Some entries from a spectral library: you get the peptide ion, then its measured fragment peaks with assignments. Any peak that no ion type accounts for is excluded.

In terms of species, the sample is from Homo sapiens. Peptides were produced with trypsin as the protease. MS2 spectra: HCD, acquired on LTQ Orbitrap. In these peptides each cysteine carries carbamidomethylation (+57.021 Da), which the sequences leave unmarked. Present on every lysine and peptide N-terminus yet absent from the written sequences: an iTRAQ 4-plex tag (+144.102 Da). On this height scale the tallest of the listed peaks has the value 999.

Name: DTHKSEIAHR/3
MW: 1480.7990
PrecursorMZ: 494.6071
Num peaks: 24
145.108 180 whole tag
158.093 156 y1-NH3
175.119 677 y1
209.104 101 internal-AH
260.137 412 b1
312.178 93 y2
361.185 106 b2
383.216 340 y3
385.725 354 b4²⁺
420.236 378 b5-H2O²⁺
470.250 152 a3
483.786 142 y7-H2O²⁺
484.757 219 b6-H2O²⁺
488.605 854 precursor-H2O³⁺
492.791 719 y7²⁺
496.299 707 y4
550.305 272 b7²⁺
561.320 338 y8²⁺
585.824 354 b8²⁺
602.839 198 y9-H2O²⁺
611.844 999 y9²⁺
625.343 245 y5
654.354 169 b9²⁺
712.375 752 y6
Confidence: confident

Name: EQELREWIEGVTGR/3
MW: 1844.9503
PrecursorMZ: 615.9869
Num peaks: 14
158.092 350 y1-NH3
175.119 312 y1
400.724 212 b5²⁺
402.214 244 b2
465.246 191 b6²⁺
489.277 999 y5
531.256 610 b3
558.287 190 b7²⁺
610.320 284 precursor-NH3³⁺
618.319 653 y6
658.359 604 y11²⁺
731.403 200 y7
786.910 201 y13²⁺
787.407 268 y13²⁺ M+1
Confidence: confident

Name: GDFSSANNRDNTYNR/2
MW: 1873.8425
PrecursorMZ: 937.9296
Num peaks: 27
112.087 64 imm(R-NH3)
120.080 88 imm(F)
136.075 86 imm(Y)
145.109 41 whole tag
158.092 67 y1-NH3
174.135 119 a1
175.118 70 y1
202.130 182 b1
272.134 95 y2-NH3
317.157 654 b2
435.198 40 y3-NH3
436.230 146 a3
452.223 92 y3
464.224 195 b3
523.262 40 a4
533.246 139 b4-H2O
551.255 55 b4
553.272 155 y4
620.281 64 b5-H2O
650.287 158 y5-NH3
667.314 999 y5
691.314 64 b6-H2O
764.333 58 y6-H2O
771.342 91 y13-NH3²⁺
779.851 438 y13²⁺
780.352 543 y13²⁺ M+1
782.340 118 y6
Confidence: confident

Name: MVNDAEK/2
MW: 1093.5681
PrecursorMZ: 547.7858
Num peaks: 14
145.108 371 whole tag
276.150 70 b1
291.215 992 y1
402.247 308 y2-H2O
420.258 311 y2
489.262 126 b3
491.295 999 y3
539.284 124 precursor-NH3²⁺
604.288 465 b4
606.325 164 y4
675.326 94 b5
720.366 300 y5
804.367 68 b6
819.435 271 y6
Confidence: confident